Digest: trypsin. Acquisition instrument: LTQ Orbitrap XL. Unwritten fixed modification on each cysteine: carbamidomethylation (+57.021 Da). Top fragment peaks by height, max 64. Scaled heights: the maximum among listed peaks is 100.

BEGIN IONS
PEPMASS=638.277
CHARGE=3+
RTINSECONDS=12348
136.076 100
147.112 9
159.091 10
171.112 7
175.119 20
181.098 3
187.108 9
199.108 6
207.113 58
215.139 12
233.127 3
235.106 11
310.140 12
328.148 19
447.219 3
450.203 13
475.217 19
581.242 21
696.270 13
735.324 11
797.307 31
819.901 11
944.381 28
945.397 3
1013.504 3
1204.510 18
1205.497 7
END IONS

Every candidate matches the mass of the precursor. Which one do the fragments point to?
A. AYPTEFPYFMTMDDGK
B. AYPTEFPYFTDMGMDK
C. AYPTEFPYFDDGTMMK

B fits best.

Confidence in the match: confident, 99%
Matched peaks: 147.112 y1 +K | 450.203 y4 +GMD | 581.242 y5 +M | 696.270 y6 +D | 797.307 y7 +T | 944.381 y8 +F | 1204.510 y10 +PY | 235.106 b2 +AY | 207.113 a2 | 171.112 PT-28 internal | 181.098 PT-18 internal | 199.108 PT internal | 310.140 PTE-18 internal | 328.148 PTE internal | 475.217 PTEF internal | 136.076 Y immonium